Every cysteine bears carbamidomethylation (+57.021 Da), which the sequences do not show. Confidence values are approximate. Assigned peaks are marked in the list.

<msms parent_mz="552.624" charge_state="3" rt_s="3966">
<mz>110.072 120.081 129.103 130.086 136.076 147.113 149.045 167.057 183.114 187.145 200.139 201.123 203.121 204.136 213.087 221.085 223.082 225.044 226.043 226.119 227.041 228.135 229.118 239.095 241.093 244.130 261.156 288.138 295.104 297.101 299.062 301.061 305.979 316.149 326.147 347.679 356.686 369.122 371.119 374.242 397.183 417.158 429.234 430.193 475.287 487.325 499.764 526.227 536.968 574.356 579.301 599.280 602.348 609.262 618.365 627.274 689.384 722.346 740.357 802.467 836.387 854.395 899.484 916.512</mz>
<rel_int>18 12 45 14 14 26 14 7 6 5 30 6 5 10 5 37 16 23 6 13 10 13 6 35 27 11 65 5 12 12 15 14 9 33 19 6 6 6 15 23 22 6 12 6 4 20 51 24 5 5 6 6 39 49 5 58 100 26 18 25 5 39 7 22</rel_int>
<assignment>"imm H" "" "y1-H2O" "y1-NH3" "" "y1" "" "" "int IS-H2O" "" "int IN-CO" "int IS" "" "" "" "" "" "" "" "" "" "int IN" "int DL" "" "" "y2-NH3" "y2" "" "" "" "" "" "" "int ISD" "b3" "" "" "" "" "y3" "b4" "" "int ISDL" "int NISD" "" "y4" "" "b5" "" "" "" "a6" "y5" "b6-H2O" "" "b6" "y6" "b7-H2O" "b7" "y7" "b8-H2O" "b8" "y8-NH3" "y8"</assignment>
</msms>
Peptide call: STHAETINISDLINK
Probability correct: 99%
Runners-up: -
Modified residues: none; Elemental formula: C70H118N20O26; Calculated mass: 1654.8526 Da; Matched intensity: 65%; Bonds covered: 12 of 14; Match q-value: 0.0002; From protein: DNA mismatch repair protein MutL (mutL, Q187T7); Location: 164-178; Organism: Clostridioides difficile; Neutral mass: 1654.850 Da; Residues the ladder does not order: S1-H3

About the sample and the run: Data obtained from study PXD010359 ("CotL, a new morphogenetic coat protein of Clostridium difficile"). Taxon: Clostridioides difficile 630. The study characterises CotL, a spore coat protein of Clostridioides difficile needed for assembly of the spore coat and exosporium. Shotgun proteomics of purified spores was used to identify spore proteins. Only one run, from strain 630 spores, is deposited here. Proteins were subjected to digestion with trypsin. Which instrument and fragmentation? Q Exactive HF and HCD.